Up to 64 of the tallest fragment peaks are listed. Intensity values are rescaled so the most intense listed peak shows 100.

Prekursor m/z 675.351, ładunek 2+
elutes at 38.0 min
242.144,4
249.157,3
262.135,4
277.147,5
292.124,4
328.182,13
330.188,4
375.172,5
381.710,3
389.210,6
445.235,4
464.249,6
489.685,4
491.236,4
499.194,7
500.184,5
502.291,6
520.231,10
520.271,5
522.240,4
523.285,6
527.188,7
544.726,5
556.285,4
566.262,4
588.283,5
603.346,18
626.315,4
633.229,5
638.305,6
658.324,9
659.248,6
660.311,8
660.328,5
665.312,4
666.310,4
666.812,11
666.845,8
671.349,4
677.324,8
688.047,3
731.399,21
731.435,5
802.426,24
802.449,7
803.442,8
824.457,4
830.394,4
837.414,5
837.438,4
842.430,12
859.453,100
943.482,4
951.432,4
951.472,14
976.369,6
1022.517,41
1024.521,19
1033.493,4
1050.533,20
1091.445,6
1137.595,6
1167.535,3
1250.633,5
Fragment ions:
389.210  y3
502.291  y4
603.346  y5
731.399  y6
802.449  y7
859.453  y8
1022.517  y9
1250.633  y11
328.182  b3
491.236  b4
842.430  y8-17
830.394  b8-18
943.482  b9-18
666.845  prec-17(2+)
Best candidate: VDLYGAQTIVDR (confidence 0.99)
Modifications: none
Intensity explained: 44%
Cleavages seen: 8 of 11
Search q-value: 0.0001
Observed mass: 1348.687 Da
Peptide ends: one end was not made by the enzyme
Residues whose order the peaks leave open: D2-L3, V10-R12

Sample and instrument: Recorded for this sample: organism: Macaca fascicularis; material: sperm. The protease here was trypsin. The peptides were measured on timsTOF Pro.